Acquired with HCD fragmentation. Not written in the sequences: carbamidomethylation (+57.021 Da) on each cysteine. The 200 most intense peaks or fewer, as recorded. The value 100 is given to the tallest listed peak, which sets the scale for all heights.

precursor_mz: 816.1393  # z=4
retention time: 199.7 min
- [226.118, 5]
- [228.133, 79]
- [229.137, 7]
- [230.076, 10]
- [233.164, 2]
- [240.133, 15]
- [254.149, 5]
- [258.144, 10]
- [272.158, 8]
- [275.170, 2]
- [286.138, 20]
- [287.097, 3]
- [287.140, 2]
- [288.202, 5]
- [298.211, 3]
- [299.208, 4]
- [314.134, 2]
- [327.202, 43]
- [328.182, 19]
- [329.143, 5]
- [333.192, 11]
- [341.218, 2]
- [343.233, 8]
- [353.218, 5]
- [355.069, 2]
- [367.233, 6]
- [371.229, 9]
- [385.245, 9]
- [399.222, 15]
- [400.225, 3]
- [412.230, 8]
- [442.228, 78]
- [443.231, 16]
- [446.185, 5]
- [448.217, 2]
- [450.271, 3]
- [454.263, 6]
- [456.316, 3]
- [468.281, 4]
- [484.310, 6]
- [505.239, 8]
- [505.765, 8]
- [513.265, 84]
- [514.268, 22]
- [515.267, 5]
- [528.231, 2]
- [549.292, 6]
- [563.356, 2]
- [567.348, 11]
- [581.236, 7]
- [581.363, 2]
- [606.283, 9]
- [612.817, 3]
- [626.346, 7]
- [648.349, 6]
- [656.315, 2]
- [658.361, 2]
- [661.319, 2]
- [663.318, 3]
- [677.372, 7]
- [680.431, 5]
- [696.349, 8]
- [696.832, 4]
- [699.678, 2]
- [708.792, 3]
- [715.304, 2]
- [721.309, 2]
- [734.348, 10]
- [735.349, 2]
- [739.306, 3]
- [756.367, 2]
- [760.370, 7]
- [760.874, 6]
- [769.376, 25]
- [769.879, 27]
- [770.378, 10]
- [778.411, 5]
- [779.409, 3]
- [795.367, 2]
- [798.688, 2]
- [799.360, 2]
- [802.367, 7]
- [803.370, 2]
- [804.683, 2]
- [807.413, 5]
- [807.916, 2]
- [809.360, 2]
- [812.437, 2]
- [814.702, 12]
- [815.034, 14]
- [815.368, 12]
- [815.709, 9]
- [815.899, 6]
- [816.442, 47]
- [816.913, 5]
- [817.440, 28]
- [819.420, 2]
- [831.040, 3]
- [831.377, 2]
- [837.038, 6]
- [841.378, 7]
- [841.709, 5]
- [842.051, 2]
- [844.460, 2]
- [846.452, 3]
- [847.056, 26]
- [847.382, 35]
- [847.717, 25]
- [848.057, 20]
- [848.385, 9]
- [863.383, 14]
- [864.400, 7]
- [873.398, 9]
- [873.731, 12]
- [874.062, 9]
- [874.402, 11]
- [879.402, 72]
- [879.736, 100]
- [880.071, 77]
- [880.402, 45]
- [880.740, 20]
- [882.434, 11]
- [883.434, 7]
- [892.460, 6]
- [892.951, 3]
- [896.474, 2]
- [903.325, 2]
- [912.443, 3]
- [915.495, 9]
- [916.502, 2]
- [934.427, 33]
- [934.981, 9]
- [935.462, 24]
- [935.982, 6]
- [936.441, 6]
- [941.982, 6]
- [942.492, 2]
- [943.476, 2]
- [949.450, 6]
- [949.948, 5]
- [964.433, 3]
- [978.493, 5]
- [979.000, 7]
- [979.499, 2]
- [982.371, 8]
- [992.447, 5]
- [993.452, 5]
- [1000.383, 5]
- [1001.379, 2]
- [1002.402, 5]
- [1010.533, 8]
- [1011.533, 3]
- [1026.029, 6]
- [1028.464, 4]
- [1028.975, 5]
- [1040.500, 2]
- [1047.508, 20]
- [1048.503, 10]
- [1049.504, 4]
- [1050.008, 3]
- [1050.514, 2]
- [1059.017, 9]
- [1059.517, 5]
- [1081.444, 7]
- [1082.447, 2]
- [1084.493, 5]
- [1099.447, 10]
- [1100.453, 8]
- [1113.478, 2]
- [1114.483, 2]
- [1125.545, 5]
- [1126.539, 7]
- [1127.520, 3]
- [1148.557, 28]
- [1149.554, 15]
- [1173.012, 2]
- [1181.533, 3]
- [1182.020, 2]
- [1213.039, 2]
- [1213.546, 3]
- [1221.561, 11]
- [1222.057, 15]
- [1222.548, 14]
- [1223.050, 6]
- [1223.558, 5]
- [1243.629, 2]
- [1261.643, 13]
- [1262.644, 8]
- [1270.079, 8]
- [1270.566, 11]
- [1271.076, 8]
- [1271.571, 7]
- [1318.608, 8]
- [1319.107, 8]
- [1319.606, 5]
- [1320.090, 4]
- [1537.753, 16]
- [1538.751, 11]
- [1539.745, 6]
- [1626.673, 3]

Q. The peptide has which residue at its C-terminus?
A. Lysine, K.

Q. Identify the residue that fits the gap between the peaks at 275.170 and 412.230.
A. The residue matching the gap of 137.060 is histidine (H), residue mass 137.059.

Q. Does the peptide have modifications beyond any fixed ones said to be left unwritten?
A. Yes, it has carbamylation on the N-terminus.

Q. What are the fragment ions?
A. 275.170 is y2+ +QK, 412.230 is y3+ +H, 549.292 is y4+ +H, 696.349 is y5+ +F, 882.434 is y6+ +W, 1010.533 is y7+ +K, 505.765 is y7++, 1125.545 is y8+ +D, 612.817 is y9++ +V, 1537.753 is y12+ +PTD, 769.376 is y12++, 949.450 is y15++ +CTV, 1173.012 is y19++, 1221.561 is y20++ +P, 1270.079 is y21++ +P, 847.056 is y21+++, 1318.608 is y22++ +P, 879.402 is y22+++, 228.133 is b2+ +[+43.0058]-AI, 327.202 is b3+ +V, 442.228 is b4+ +D, 513.265 is b5+ +A, 626.346 is b6+ +L, 258.144 is y2-NH3+, 661.319 is y10-H2O++, 760.370 is y12-H2O++, 1084.493 is y18-NH3++, 1213.039 is y20-NH3++, 1181.533 is b22-H2O++, 299.208 is a3+, 286.138 is int(VDA), 314.134 is int(PTD), 399.222 is int(IVDA), 528.231 is int(PTDVD), 581.236 is int(PPPCE), 229.137 is b2+ iso1, 287.140 is int(VDA) iso1, 400.225 is int(IVDA) iso1, 443.231 is b4+ iso1, 514.268 is b5+ iso1, 515.267 is b5+ iso2, 760.874 is y12-H2O++ iso1, 769.879 is y12++ iso1, 770.378 is y12++ iso2, 879.736 is y22+++ iso1, 880.071 is y22+++ iso2, 880.402 is y22+++ iso3, 883.434 is y6+ iso1, 949.948 is y15++ iso1, 1011.533 is y7+ iso1, 1213.546 is y20-NH3++ iso1, 1222.057 is y20++ iso1, 1222.548 is y20++ iso2, 1223.050 is y20++ iso3, 1319.107 is y22++ iso1, 1319.606 is y22++ iso2, 1538.751 is y12+ iso1, 1539.745 is y12+ iso2

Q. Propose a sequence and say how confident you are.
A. [+43.0058]-AIVDALPPPCESACTVPTDVDKWFHHQK (confidence 0.99)

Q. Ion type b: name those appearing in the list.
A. b2, b3, b4, b5 and b6.

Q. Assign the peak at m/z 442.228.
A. The peak at m/z 442.228 belongs to b4+, i.e. the first 4 residues (AIVD), charge 1+.

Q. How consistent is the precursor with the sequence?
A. The calculated value is m/z 816.1419, and the resulting error is -3.1 ppm.